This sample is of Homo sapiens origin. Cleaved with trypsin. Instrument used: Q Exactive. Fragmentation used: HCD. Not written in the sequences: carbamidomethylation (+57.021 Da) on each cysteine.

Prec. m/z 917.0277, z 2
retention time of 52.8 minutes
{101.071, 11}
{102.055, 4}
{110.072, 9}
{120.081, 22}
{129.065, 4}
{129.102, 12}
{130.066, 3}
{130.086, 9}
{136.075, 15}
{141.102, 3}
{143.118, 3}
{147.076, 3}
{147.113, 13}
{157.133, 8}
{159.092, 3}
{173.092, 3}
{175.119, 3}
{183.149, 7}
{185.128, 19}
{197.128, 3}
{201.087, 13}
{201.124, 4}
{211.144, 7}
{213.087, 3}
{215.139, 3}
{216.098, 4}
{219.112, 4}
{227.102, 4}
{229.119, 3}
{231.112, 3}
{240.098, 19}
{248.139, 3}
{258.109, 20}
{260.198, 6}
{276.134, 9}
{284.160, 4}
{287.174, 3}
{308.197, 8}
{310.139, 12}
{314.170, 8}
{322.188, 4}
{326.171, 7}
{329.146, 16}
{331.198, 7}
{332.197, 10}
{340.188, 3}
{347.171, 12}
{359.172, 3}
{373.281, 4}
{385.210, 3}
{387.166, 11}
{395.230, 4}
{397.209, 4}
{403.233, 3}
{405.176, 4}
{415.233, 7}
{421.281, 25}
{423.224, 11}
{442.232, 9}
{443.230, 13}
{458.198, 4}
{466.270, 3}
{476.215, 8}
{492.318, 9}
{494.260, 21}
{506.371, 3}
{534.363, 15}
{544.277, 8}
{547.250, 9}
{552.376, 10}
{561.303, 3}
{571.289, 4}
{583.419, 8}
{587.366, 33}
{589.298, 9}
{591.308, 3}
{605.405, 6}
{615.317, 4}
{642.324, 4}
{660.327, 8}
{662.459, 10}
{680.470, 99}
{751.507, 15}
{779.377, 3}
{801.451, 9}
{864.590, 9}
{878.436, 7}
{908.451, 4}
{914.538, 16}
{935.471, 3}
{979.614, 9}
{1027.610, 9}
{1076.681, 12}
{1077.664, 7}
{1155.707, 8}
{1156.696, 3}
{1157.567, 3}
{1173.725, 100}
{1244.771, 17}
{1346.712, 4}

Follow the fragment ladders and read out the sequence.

With a charge of 2+, the precursor at m/z 917.0277 amounts to 1832.041 Da as a neutral molecule.

y fragments, read from the C-terminus, starting with one water and one proton (19.018):
y1 147.113: +128.095 = K
y2 260.198: +113.085 = L/I
y3 373.281: +113.083 = L/I
y5 583.419: +210.138 = a gap, perhaps L/I + P
y6 680.470: +97.051 = P
y7 751.507: +71.037 = A
y8 864.590: +113.083 = L/I
y9 979.614: +115.024 = D
y10 1076.681: +97.067 = P
y11 1173.725: +97.044 = P
y12 1244.771: +71.046 = A
Last y -> MH+ (whole peptide): 588.28 = a gap (residues unknown)

Reading the b ions from the N-terminus, with a proton (1.007) as the start:
b2 185.128: +184.121 = a gap, perhaps A + L/I
b3 314.170: +129.042 = E
b4 442.232: +128.062 = Q
b5 589.298: +147.066 = F
b6 660.327: +71.029 = A

So far the sequence reads <184.121>EQFAPPDLAP<210.138>LLK, with masses in place of the unread parts. Any L could be I.

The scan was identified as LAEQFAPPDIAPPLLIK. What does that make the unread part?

Gap 184.121 -> LA (184.121)
Gap 210.138 -> PL (210.137)
Calculated mass 1832.045 Da; observed 1832.041 Da.

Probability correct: 99%
Assignments:
147.113,y1
260.198,y2
373.281,y3
583.419,y5
680.470,y6
751.507,y7
864.590,y8
979.614,y9
1076.681,y10
1173.725,y11
587.366,y11^2
1244.771,y12
185.128,b2
314.170,b3
442.232,b4
589.298,b5
660.327,b6
129.102,y1-18
130.086,y1-17
1155.707,y11-18
1156.696,y11-17
571.289,b5-18
642.324,b6-18
157.133,a2
561.303,a5
173.092,internal-AE-28
183.149,internal-PL-28
201.087,internal-AE
201.124,internal-DI-28
211.144,internal-PL
213.087,internal-PD
219.112,internal-FA
229.119,internal-DI
240.098,internal-EQ-18
248.139,internal-QF-28
258.109,internal-EQ
276.134,internal-QF
308.197,internal-PPL
310.139,internal-PPD
326.171,internal-PDI
329.146,internal-AEQ
347.171,internal-QFA
387.166,internal-EQF-18
397.209,internal-PDIA
405.176,internal-EQF
421.281,internal-PPLL
423.224,internal-PPDI
476.215,internal-AEQF
494.260,internal-PPDIA
534.363,internal-PPLLI
101.071,immonium Q
102.055,immonium E
120.081,immonium F